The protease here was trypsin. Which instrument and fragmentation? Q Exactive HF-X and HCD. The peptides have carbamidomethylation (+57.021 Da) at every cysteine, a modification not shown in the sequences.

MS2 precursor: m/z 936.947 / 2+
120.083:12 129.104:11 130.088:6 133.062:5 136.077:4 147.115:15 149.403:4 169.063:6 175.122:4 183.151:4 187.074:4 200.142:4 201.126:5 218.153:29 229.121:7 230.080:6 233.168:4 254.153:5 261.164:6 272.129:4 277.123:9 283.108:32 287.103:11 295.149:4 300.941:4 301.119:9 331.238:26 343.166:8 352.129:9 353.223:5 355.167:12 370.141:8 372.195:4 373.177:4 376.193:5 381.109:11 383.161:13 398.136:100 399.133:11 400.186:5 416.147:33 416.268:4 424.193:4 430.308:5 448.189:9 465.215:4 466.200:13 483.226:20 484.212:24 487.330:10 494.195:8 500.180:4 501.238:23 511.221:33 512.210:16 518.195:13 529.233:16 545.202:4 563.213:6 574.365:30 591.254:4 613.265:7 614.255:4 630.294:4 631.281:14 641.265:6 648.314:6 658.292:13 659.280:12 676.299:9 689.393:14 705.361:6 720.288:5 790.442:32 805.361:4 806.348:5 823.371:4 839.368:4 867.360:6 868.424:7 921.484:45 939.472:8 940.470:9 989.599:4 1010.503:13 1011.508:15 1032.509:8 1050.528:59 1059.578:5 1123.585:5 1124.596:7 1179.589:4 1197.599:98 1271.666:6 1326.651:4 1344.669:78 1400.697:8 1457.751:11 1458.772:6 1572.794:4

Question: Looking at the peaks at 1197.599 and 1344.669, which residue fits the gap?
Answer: Measured gap 147.070 versus residue mass 147.068: a match to phenylalanine (F).

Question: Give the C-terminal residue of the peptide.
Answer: Lysine, written K.

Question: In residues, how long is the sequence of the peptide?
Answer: 17 residues in total.

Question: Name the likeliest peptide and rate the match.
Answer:
- EGNDLFFEMTDSGVIAK [good]

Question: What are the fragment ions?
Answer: 398.136: b4-H2O; 1197.599: y11; 1344.669: y12; 1050.528: y10; 921.484: y9; 416.147: b4; 511.221: b5-H2O; 283.108: b3-H2O; 790.442: y8; 574.365: y6; 218.153: y2; 331.238: y3; 501.238: a5; 529.233: b5; 512.210: b5-NH3; 147.115: y1; 689.393: y7; 658.292: b6-H2O; 659.280: b6-NH3; 120.083: immonium F; 1457.751: y13; 287.103: int GND; 129.104: y1-H2O; 487.330: y5; 277.123: int FE; 676.299: b6; 301.119: b3; 1032.509: y10-H2O; 343.166: int NDL; 229.121: int DL; 230.080: int ND; 169.063: b2-H2O; 261.164: int LF; 130.088: y1-NH3; 376.193: int DLF; 806.348: b7-NH3; 430.308: y4; 201.126: y2-NH3; 400.186: int GNDL; 805.361: b7-H2O; 424.193: int FFE; 200.142: y2-H2O; 233.168: int LF-CO; 1179.589: y11-H2O; 823.371: b7; 1572.794: y14; 187.074: b2; 1326.651: y12-H2O; 295.149: int FF
Probable co-eluting peptide: GLSDVEFIAAYSSDLQR [z=2] - 175.122: y1; 373.177: b4; 416.268: y3; 705.361: y6; 868.424: y7; 939.472: y8; 1010.503: y9; 1123.585: y10